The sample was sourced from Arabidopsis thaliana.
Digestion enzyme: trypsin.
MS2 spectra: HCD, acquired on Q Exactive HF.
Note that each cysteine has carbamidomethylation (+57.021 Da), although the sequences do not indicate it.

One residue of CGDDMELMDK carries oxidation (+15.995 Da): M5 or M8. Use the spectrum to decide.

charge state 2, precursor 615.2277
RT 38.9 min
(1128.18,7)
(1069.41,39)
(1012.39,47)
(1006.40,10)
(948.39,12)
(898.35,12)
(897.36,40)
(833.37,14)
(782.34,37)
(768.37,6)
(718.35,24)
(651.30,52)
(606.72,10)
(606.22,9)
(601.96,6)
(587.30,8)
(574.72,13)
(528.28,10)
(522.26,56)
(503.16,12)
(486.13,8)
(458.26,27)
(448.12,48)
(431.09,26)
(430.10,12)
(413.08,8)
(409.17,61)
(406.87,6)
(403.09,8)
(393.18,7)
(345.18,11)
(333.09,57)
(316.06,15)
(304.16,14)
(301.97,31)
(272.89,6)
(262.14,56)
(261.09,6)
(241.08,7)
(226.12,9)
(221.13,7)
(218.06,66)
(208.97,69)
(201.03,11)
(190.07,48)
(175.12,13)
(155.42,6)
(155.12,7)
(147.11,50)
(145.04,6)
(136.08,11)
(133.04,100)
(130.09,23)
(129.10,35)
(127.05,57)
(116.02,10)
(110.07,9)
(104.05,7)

The peptide is CGDDMELM(ox)DK; the site is M8. Putting the modification on M8 matches y3 at 409.17, y4 at 522.26 and y5 at 651.30; putting it on M5 does not.

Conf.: 0.99
Annotated peaks:
104.05  imm(M)
129.10  y1-H2O
130.09  y1-NH3
133.04  a1
147.11  y1
190.07  a2
218.06  b2
261.09  ME internal
262.14  y2
333.09  b3
345.18  y3-CH4SO
409.17  y3
430.10  b4-H2O
448.12  b4
458.26  y4-CH4SO
522.26  y4
587.30  y5-CH4SO
606.22  p-H2O²⁺
606.72  p-NH3²⁺
651.30  y5
718.35  y6-CH4SO
782.34  y6
833.37  y7-CH4SO
897.36  y7
948.39  y8-CH4SO
1012.39  y8
1069.41  y9